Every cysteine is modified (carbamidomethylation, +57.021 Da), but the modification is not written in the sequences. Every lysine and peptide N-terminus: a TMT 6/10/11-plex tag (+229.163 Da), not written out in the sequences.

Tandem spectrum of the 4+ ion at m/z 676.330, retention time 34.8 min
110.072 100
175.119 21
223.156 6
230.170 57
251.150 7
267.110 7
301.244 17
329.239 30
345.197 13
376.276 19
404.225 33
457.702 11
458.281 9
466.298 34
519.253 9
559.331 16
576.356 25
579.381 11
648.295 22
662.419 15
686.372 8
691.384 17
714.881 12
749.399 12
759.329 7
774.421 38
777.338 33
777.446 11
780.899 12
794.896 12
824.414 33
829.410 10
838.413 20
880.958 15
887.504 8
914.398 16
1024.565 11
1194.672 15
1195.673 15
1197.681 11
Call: DLTLSTRPEEGCSLHEEDTQR, near certain
Molecular formula: C107[13C]4H181N32[15N]O43S; Theoretical neutral mass: 2701.2816 Da; Explained intensity: 55%; Bonds covered: 13 of 20; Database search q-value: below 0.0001; Neutral mass: 2701.291 Da
Peak identities: 110.072 (immonium H), 175.119 (y1), 223.156 (internal-LH-CO), 230.170 (intact tag), 251.150 (internal-LH), 267.110 (internal-HE), 345.197 (b1), 404.225 (y3), 457.702 (y7^2), 458.281 (b2), 519.253 (y4), 559.331 (b3), 648.295 (y5), 686.372 (b10^2), 714.881 (b11^2), 759.329 (y6-H2O), 777.338 (y6), 794.896 (b12^2), 829.410 (b13-H2O^2), 838.413 (b13^2), 914.398 (y7)

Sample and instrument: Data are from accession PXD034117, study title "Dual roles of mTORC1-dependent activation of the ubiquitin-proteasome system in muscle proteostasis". The sample material stems from Mus musculus. Conditions of this sample: material: skeletal muscle. The proteins had been digested by trypsin. The spectra were recorded on Q Exactive HF.